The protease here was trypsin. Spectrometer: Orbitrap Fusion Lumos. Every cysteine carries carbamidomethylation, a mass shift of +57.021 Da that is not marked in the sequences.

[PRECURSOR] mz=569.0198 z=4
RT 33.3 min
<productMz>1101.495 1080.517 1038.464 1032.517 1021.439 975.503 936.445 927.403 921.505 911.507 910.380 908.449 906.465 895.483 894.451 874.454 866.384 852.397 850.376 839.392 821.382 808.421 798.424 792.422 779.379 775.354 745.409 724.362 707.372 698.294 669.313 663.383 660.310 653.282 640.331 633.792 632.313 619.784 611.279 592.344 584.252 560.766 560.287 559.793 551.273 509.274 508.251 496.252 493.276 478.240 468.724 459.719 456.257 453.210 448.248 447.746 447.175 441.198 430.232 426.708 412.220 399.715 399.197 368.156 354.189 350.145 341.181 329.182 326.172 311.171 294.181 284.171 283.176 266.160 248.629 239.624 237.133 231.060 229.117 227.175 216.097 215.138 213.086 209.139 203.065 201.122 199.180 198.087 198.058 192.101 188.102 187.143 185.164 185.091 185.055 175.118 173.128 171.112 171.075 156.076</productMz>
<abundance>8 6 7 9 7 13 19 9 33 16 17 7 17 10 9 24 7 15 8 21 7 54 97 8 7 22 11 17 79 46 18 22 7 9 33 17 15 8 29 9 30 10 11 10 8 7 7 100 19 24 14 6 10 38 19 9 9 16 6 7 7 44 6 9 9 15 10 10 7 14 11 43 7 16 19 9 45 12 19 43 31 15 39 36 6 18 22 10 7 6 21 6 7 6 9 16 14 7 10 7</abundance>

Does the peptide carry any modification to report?
The answer is no.

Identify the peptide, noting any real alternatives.
HVTDMNPDKVEAPDLDPDHK [confident, 99%]

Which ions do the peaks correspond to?
284.171	y2
399.197	y3
496.252	y4
248.629	y4^2
611.279	y5
724.362	y6
839.392	y7
936.445	y8
468.724	y8^2
237.133	b2
453.210	b4
584.252	b5
698.294	b6
910.380	b8
1038.464	b9
633.792	b11^2
669.313	b12^2
775.354	b14^2
266.160	y2-H2O
478.240	y4-H2O
239.624	y4-H2O^2
821.382	y7-H2O
459.719	y8-H2O^2
779.379	y14-H2O^2
447.175	b8-NH3^2
1021.439	b9-NH3
560.766	b10-NH3^2
660.310	b12-H2O^2
209.139	a2
326.172	int. PDL
341.181	int. PDK
350.145	int. PDH
441.198	int. PDLD
640.331	int. PDKVEA
653.282	int. PDLDPD